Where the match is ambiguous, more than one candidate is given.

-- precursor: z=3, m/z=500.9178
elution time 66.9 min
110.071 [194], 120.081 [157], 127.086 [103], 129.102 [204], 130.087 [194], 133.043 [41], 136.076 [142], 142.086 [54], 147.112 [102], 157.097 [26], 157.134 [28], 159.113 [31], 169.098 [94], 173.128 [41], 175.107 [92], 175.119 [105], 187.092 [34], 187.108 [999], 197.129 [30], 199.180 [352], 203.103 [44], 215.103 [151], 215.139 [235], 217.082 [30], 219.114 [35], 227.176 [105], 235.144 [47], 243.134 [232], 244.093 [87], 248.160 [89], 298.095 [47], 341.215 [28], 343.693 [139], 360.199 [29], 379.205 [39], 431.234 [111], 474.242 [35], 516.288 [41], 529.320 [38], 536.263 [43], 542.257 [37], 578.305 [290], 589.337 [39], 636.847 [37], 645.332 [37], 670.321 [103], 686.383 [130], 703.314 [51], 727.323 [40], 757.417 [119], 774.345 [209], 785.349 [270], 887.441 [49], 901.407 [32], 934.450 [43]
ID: TTVQHC(cam)PVFAQGR
Estimated probability: 0.99
Modified residues: carbamidomethylation on C6
Formula: C64H101N21O19S
Calculated mass: 1499.7303 Da
Protein: NADAR domain-containing protein (CELE_F40F8.11, Q0G828)
Position in protein: 401-413
Organism: Caenorhabditis elegans
Annotation:
- 175.119: y(1)+
- 360.199: y(3)+
- 431.234: y(4)+
- 578.305: y(5)+
- 934.450: y(8)+
- 536.263: y(9)++
- 203.103: b(2)+
- 727.323: b(6)+
- 379.205: y(7)-NH3++
- 175.107: a(2)+
- 110.071: Imm-H
- 120.081: Imm-F
- 133.043: Imm-C(cam)

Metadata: The sample derives from Caenorhabditis elegans. Experimental condition: material: whole animals, neuronal proteins labelled by TurboID; genotype: pan-neuronal pkc-1(A160E) gain of function; pan-neuronal TurboID; time: young adult; extract: streptavidin-enriched proteins, total peptides. Enzyme: trypsin. Instrument: Q Exactive HF, HCD.